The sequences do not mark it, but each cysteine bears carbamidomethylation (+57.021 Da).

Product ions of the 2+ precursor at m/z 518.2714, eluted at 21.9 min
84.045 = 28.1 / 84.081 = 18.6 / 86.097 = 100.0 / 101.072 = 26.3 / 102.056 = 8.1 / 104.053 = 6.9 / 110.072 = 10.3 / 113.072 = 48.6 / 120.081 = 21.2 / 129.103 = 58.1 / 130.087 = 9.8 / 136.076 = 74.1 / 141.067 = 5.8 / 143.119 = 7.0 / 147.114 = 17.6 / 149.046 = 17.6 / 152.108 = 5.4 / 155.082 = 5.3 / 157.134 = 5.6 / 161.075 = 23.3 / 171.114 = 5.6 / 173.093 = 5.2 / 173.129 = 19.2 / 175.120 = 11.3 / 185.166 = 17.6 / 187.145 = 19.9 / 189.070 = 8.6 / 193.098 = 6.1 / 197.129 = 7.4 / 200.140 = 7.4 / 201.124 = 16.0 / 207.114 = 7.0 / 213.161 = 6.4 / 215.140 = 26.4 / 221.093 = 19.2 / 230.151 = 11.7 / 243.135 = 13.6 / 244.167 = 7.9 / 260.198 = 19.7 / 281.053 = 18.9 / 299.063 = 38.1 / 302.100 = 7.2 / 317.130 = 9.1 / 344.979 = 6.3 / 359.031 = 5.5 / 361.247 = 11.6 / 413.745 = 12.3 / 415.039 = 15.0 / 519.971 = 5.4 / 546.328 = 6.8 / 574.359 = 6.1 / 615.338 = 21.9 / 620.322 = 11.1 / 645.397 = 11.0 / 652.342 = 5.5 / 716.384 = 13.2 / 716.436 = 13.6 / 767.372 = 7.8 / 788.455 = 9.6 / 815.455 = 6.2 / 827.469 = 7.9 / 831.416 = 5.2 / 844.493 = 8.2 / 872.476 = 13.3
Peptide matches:
1. YGVTPEEIK	0.99
Molecular formula: C47H74N10O16
Explained intensity: 41%
Bonds covered: 6 of 8
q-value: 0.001
Measured neutral mass: 1034.528 Da
Peak identities: imm L/I (86.10), imm Y (136.08), y1-H2O (129.10), imm E-H2O (84.05), y5 (615.34), y2 (260.20), b2 (221.09), imm K-NH3 (84.08), y1 (147.11), y8 (872.48), y6 (716.38), y1-NH3 (130.09), imm E (102.06), y7 (815.46), a2 (193.10)

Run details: Proteomic stable isotope probing was used to identify active members of mouse cecal microbiota that assimilate carbon from glucose. Cecal microbiota were incubated anaerobically in deoxygenated M9 medium with 100% U-13C glucose, and proteins were analysed by metaproteomics to measure 13C incorporation. Sample details: organism: mouse cecal microbiota; treatment: 100% U-13C glucose labelling; medium: deoxygenated M9 medium with 0.3 g/L sodium thioglycolate; setting: anaerobic incubation. The proteins underwent trypsin digestion. For these measurements the instrument was Orbitrap Fusion Lumos and fragmentation was done by HCD.